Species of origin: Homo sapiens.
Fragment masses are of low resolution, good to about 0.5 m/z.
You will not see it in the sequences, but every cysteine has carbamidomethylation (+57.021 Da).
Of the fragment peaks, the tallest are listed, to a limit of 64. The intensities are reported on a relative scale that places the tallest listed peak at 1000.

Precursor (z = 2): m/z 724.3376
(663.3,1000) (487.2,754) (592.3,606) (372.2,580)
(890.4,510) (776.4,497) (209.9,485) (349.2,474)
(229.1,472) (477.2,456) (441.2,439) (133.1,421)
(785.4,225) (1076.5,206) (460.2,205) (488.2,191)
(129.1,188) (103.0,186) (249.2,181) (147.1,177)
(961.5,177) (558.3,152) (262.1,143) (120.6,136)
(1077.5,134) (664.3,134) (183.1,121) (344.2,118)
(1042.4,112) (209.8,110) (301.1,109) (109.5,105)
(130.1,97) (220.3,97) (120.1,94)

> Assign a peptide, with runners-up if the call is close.
VKGSDAGQLY[Phospho]AMK
ID confidence: 99%
Other candidates: none found

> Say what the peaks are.
| m/z | ion |
|---|---|
| 487.2 | b5 |
| 592.3 | y4 |
| 372.2 | b4 |
| 890.4 | y7 |
| 349.2 | y3 |
| 1076.5 | y9 |
| 488.2 | b5 13C |
| 129.1 | y1-H2O |
| 147.1 | y1 |
| 961.5 | y8 |
| 558.3 | b6 |
| 1077.5 | y9 13C |
| 344.2 | a4 |

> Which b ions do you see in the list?
b4, b5 and b6.

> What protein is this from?
Ribosomal protein S6 kinase alpha-2 (RPS6KA2, Q15349), residues 79 to 91.

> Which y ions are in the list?
y1, y3, y4, y7, y8 and y9.